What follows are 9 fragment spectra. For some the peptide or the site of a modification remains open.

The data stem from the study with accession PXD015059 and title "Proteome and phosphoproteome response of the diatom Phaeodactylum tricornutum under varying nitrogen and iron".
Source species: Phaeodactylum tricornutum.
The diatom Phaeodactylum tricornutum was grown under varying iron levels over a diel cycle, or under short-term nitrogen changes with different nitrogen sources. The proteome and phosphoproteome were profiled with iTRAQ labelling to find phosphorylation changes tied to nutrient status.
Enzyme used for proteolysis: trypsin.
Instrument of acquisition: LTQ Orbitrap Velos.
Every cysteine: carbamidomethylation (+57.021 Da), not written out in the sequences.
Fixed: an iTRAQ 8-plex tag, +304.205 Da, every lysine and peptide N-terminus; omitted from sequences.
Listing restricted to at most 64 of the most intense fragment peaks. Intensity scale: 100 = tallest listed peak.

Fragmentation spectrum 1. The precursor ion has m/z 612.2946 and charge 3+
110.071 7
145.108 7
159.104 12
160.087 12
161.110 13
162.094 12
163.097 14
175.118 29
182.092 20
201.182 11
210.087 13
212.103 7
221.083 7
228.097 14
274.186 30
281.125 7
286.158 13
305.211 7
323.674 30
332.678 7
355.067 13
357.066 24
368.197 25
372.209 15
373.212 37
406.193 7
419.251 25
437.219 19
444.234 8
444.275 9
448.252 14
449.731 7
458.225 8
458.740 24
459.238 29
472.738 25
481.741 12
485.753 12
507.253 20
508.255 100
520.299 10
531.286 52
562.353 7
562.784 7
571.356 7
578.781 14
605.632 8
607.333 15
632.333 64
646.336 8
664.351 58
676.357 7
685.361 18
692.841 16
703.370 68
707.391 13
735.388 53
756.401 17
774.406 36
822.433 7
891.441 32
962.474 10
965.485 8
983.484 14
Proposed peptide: NTSGASS(+79.97)AAATGAEVR picked at isotope +1 (confidence 0.90) / NTSGAS(+79.97)SAAATGAEVR picked at isotope +1 (confidence 0.05)
Modified residues: phosphorylation on S7
Backbone bonds with an ion: 11 of 15
Protein's organism: Phaeodactylum tricornutum
Observed mass: 1833.862 Da (M+1 peak)
Residues whose order the peaks leave open: S6-A8, G12-E14
Peak annotations for the leading candidate: y1+ (175.12) | y2+ (274.19) | cleaved tag (305.21) | b1+ (419.25) | b2+ (520.30) | y5+ (531.29) | b3+ (607.33) | y6+ (632.33) | b4+ (664.35) | y7-H2O+ (685.36) | y7+ (703.37) | a5+ (707.39) | b5+ (735.39) | y8-H2O+ (756.40) | y8+ (774.41) | b7-H3PO4+ (891.44) | b8-H3PO4+ (962.47)

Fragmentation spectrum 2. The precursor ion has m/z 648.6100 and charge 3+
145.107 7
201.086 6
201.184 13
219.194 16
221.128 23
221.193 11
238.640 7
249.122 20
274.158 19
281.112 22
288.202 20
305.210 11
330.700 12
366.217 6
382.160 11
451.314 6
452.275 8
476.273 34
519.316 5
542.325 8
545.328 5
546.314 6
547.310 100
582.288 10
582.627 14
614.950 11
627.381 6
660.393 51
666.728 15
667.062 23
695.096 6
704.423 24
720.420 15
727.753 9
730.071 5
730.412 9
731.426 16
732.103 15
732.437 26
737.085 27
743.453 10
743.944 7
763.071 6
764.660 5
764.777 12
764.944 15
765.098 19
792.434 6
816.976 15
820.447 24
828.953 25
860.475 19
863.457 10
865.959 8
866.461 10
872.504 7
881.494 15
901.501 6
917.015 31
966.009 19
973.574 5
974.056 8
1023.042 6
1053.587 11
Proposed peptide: no peptide assigned
Observed mass: 1942.808 Da

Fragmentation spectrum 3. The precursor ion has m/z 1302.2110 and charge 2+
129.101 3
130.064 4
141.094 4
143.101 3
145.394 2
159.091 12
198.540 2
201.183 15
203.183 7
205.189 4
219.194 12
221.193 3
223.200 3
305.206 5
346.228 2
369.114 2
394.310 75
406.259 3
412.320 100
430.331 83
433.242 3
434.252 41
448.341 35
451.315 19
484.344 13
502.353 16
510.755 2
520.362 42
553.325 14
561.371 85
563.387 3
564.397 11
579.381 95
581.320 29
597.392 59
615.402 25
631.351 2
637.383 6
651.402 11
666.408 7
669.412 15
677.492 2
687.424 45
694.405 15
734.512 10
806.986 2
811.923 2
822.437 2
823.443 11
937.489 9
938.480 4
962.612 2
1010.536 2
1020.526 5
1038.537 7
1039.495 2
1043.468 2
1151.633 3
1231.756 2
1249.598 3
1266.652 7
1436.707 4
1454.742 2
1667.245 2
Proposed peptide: EFIENTIDTSWLDGIIK picked at isotope +1 (confidence 0.99)
Modified residues: only the fixed ones
Backbone bonds with an ion: 14 of 16
Protein's organism: Phaeodactylum tricornutum
Observed mass: 2602.407 Da (M+1 peak)
Residues whose order the peaks leave open: T9-S10, L12-D13
Peak annotations: immonium W (159.09) | a1+ (406.26) | b1+ (434.25) | y1+ (451.32) | a2+ (553.33) | y2+ (564.40) | b2+ (581.32) | a3+ (666.41) | y3+ (677.49) | b3+ (694.41) | y4+ (734.51) | b4+ (823.44) | b5+ (937.49) | y6+ (962.61) | a6+ (1010.54) | b6-H2O+ (1020.53) | b6+ (1038.54) | b7+ (1151.63) | b8+ (1266.65) | b10-H2O+ (1436.71) | b10+ (1454.74)

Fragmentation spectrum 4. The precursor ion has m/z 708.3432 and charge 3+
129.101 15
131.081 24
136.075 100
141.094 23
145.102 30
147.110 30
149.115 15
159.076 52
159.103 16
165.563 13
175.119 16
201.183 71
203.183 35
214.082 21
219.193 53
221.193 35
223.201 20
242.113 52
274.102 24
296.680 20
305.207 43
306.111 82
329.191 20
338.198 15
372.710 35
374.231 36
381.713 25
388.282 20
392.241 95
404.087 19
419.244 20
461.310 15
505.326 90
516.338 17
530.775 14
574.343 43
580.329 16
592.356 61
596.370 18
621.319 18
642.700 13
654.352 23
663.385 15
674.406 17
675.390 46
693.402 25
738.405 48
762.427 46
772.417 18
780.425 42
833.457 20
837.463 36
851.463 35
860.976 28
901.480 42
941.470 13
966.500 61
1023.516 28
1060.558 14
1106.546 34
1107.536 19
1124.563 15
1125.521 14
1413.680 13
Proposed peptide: SISTSADGTYKM(+15.99)T(+79.97)G (confidence 0.99)
Modified residues: oxidation on M12 and phosphorylation on T13
Backbone bonds with an ion: 10 of 13
Protein's organism: Phaeodactylum tricornutum
Observed mass: 2122.008 Da
Cleavage: one end was not made by the enzyme
Residues whose order the peaks leave open: Y10-K11, M12-G14
Peak annotations: immonium Y (136.08) | y2-H3PO4+ (159.08) | internal SAD (274.10) | cleaved tag (305.21) | y3-H3PO4+ (306.11) | b1+ (392.24) | y3+ (404.09) | b2+ (505.33) | b3-H2O+ (574.34) | b3+ (592.36) | b4-H2O+ (675.39) | b4+ (693.40) | y4-H3PO4+ (738.41) | b5-H2O+ (762.43) | b5+ (780.43) | b6-H2O+ (833.46) | b6+ (851.46) | y5-H3PO4+ (901.48) | b7+ (966.50) | b8+ (1023.52) | b9-H2O+ (1106.55) | b9+ (1124.56)

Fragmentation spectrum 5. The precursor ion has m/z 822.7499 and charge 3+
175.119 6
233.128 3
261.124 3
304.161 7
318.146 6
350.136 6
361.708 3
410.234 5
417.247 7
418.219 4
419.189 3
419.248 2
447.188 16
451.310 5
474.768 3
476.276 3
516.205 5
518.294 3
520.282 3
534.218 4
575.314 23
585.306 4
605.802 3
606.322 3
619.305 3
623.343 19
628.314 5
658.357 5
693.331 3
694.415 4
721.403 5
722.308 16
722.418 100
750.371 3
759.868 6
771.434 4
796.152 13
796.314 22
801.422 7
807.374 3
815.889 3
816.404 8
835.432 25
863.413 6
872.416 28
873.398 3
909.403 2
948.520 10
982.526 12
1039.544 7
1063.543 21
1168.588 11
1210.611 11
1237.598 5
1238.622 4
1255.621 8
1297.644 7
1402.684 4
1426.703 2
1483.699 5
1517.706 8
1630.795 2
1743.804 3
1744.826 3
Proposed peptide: NGFVPYGESFDLLM(+15.99)GTLER picked at isotope +1 (confidence 0.99)
Modified residues: oxidation on M14
Backbone bonds with an ion: 16 of 18
Protein's organism: Phaeodactylum tricornutum
Observed mass: 2465.228 Da (M+1 peak)
Residues whose order the peaks leave open: P5-Y6, L13-M14
Peak annotations: y1+ (175.12) | internal PY-CO (233.13) | internal PY (261.12) | y2+ (304.16) | internal PYG (318.15) | internal YGE (350.14) | y3+ (417.25) | y7++ (418.22) | b1+ (419.25) | internal PYGE (447.19) | y8++ (474.77) | b2+ (476.28) | y4+ (518.29) | internal PYGES (534.22) | y5+ (575.31) | y10++ (605.80) | b3-NH3+ (606.32) | b3+ (623.34) | a4+ (694.42) | b4+ (722.42) | y7-CH4SO+ (771.43) | precursor-H2O+++ (816.40) | y7+ (835.43) | y15-H2O++ (863.41) | y15++ (872.42) | y8+ (948.52) | b6+ (982.53) | b7+ (1039.54) | y9+ (1063.54) | b8+ (1168.59) | y10+ (1210.61) | b9-H2O+ (1237.60) | b9-NH3+ (1238.62) | b9+ (1255.62) | y11+ (1297.64) | b10+ (1402.68) | y12+ (1426.70) | y13+ (1483.70) | b11+ (1517.71) | b12+ (1630.80) | y15+ (1743.80)

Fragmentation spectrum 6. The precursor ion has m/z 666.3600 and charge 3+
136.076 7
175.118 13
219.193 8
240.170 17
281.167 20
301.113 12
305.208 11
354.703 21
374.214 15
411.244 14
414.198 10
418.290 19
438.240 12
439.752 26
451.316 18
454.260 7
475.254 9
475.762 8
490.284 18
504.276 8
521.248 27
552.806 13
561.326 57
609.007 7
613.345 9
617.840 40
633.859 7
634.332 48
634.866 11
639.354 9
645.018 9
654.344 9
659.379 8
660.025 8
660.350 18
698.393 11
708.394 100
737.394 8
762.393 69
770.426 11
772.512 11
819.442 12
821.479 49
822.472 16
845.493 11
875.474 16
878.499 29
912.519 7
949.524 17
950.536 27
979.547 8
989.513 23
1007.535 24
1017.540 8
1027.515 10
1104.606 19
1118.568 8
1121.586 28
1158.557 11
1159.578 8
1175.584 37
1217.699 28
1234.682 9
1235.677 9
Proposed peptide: ANAFLGENLQLM(+15.99)QAR picked at isotope +1 (confidence 0.99)
Modified residues: oxidation on M12
Backbone bonds with an ion: 12 of 14
Protein's organism: Phaeodactylum tricornutum
Observed mass: 1996.058 Da (M+1 peak)
Residues whose order the peaks leave open: A1-N2, Q13-A14
Peak annotations: y1+ (175.12) | internal GEN (301.11) | y3+ (374.21) | internal LGEN (414.20) | y7++ (438.24) | b2+ (490.28) | y4+ (521.25) | b3+ (561.33) | y5+ (634.33) | precursor-H2O+++ (660.03) | precursor-NH3+++ (660.35) | y6-CH4SO+ (698.39) | b4+ (708.39) | y6+ (762.39) | b5+ (821.48) | y7+ (875.47) | b6+ (878.50) | a7+ (979.55) | y8+ (989.51) | b7+ (1007.54) | y9+ (1118.57) | b8+ (1121.59) | y10-NH3+ (1158.56) | y10+ (1175.58) | b9+ (1234.68) | b9+ iso1 (1235.68)

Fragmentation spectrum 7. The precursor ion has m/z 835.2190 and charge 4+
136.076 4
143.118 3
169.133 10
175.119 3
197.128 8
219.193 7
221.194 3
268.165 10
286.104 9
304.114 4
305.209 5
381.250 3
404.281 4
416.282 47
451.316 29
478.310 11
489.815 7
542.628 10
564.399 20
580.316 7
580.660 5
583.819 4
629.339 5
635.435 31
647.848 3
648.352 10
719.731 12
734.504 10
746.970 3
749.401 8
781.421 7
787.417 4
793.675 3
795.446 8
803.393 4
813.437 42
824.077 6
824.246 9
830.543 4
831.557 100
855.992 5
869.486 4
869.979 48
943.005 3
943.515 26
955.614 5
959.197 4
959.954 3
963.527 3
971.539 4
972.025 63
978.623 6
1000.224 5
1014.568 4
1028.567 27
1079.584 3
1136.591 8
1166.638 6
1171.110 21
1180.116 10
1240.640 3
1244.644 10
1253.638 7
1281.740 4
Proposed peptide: KAFPENSDQIFGITDSFPVAIK picked at isotope +1 (confidence 0.99)
Modified residues: only the fixed ones
Backbone bonds with an ion: 14 of 21
Protein's organism: Phaeodactylum tricornutum
Observed mass: 3336.847 Da (M+1 peak)
Residues whose order the peaks leave open: K1-F3, P4-D8, T14-D15
Peak annotations: internal PV-CO (169.13) | internal PV (197.13) | internal PVA (268.17) | internal TDS-H2O (286.10) | internal TDS (304.11) | cleaved tag (305.21) | internal PVAI (381.25) | y5++ (416.28) | y1+ (451.32) | b3++ (478.31) | y6++ (489.82) | y2+ (564.40) | y3+ (635.44) | y4+ (734.50) | b8++ (749.40) | b9++ (813.44) | y5+ (831.56) | b10++ (869.98) | b11++ (943.52) | b3+ (955.61) | b12++ (972.03) | y6+ (978.62) | b13++ (1028.57) | b15++ (1136.59) | b16-H2O++ (1171.11) | b16++ (1180.12) | b17-H2O++ (1244.64) | y9+ (1281.74)

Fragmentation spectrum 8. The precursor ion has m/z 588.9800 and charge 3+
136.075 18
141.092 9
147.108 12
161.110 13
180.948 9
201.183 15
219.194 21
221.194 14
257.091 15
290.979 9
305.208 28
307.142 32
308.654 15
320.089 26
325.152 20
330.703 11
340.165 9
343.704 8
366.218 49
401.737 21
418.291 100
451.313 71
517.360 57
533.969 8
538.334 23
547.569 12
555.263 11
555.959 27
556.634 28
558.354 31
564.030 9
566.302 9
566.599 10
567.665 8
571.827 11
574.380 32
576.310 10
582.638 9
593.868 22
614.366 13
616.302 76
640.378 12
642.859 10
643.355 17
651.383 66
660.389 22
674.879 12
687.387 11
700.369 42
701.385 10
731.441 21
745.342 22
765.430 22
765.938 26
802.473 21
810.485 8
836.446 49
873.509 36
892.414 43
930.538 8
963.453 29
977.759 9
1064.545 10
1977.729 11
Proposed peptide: GALNAAAFQ(+0.98)PDQTR (confidence 0.85) / other (confidence 0.15)
Modified residues: deamidation on Q9
Backbone bonds with an ion: 6 of 13
Protein's organism: Phaeodactylum tricornutum
Observed mass: 1763.918 Da
Residues whose order the peaks leave open: G1-N4, P10-R14
Peak annotations: y5++ (308.65) | y5+ (616.30) | b4+ (660.39) | b5+ (731.44) | y6+ (745.34) | b6+ (802.47) | b7+ (873.51) | y7+ (892.41) | y8+ (963.45)

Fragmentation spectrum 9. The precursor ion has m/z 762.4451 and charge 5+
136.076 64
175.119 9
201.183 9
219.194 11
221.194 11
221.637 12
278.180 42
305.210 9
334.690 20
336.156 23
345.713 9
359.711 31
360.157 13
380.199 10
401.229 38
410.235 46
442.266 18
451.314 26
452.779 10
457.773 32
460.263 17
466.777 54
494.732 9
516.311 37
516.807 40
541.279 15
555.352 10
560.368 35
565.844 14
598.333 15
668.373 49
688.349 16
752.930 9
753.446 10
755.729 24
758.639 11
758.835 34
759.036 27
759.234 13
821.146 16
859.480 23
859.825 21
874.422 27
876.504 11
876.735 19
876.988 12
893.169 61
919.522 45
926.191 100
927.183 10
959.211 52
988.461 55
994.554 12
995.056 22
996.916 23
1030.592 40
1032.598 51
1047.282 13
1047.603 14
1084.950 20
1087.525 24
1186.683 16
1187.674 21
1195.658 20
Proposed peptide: HLYTLVVTDAEKADKLTQSLPPGLER picked at isotope +1 (confidence 0.85) / other (confidence 0.15)
Modified residues: only the fixed ones
Backbone bonds with an ion: 11 of 25
Protein's organism: Phaeodactylum tricornutum
Observed mass: 3807.189 Da (M+1 peak)
Residues whose order the peaks leave open: A10-L20, P21-E25
Peak annotations: immonium Y (136.08) | y1+ (175.12) | b1++ (221.64) | b2++ (278.18) | cleaved tag (305.21) | y6++ (334.69) | b3++ (359.71) | b4-H2O++ (401.23) | b4++ (410.24) | b1+ (442.27) | b5-H2O++ (457.77) | b5++ (466.78) | b6++ (516.31) | b2+ (555.35) | b7++ (565.84) | y6+ (668.37) | precursor-H2O^5 (758.64) | precursor-NH3^5 (758.84) | precursor-NH3^5 iso1 (759.04) | precursor-NH3^5 iso2 (759.23) | y17+++ (821.15) | y18+++ (859.48) | y19+++ (893.17) | y20+++ (926.19) | y21+++ (959.21) | y22+++ (996.92) | y23+++ (1030.59) | b20+++ (1047.28) | y24+++ (1084.95) | y16-H2O++ (1186.68)